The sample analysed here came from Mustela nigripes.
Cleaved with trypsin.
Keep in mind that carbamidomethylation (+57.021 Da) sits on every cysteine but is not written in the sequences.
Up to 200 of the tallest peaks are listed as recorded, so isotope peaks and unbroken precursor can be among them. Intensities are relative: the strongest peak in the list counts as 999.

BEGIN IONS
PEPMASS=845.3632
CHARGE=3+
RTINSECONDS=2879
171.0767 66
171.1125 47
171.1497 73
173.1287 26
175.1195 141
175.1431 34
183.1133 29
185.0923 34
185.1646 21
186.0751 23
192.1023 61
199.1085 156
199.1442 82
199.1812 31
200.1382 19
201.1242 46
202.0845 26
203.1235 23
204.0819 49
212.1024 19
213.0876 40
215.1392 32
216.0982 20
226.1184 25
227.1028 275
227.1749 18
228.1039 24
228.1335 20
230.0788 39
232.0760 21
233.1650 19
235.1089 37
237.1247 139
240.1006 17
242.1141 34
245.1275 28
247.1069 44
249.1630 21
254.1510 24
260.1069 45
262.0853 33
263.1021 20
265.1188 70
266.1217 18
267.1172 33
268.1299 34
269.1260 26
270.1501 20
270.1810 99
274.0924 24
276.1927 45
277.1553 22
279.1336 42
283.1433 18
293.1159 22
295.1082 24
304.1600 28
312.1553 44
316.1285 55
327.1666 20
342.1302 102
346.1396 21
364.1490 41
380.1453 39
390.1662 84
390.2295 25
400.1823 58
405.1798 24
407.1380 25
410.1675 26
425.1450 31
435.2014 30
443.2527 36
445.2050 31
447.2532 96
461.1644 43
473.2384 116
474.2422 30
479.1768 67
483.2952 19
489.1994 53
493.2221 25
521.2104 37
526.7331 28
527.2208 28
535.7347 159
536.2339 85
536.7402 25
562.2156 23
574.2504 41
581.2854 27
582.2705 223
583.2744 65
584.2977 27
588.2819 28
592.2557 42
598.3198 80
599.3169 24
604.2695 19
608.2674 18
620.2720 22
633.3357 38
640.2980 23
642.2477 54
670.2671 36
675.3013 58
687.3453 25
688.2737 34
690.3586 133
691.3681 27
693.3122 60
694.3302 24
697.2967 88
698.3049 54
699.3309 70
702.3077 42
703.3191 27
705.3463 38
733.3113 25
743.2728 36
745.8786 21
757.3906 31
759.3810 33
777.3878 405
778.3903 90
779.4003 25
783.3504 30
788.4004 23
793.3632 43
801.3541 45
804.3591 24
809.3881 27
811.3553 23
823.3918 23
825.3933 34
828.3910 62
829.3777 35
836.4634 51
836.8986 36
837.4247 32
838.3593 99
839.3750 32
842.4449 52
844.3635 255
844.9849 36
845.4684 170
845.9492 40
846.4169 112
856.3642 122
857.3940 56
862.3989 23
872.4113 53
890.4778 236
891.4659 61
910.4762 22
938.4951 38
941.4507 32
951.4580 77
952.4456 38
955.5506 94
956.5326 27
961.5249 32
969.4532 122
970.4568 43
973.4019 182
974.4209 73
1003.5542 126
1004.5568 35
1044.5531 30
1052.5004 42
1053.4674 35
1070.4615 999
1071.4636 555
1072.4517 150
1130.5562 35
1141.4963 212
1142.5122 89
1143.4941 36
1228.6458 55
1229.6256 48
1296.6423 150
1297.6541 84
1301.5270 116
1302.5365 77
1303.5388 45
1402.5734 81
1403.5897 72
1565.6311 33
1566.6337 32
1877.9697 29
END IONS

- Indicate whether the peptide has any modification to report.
  No modifications to list.

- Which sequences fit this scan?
  YTDFDTLIYTCAPEFDFMER, good

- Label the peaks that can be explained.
  y1 175.1195; a2 237.1247; b2-H2O 247.1069; b2 265.1188; b2 M+1 266.1217; y2 304.1600; internal-TDF-H2O 346.1396; internal-TDF 364.1490; b3 380.1453; internal-YTC-H2O 407.1380; internal-FDF 410.1675; internal-YTC 425.1450; y3 435.2014; internal-DTLI 443.2527; internal-APEF 445.2050; internal-TDFD 479.1768; internal-PEFD 489.1994; y8-H2O²⁺ 526.7331; b4 527.2208; y8²⁺ 535.7347; y8²⁺ M+1 536.2339; y8²⁺ M+2 536.7402; y4 582.2705; y4 M+1 583.2744; b5 642.2477; y5 697.2967; y5 M+1 698.3049; b7-H2O 838.3593; b7 856.3642; b8 969.4532; b8 M+1 970.4568; y7 973.4019; y8 1070.4615; y8 M+1 1071.4636; y9 1141.4963; y10 1301.5270; y10 M+1 1302.5365; y10 M+2 1303.5388; y11 1402.5734; y12 1565.6311; y12 M+1 1566.6337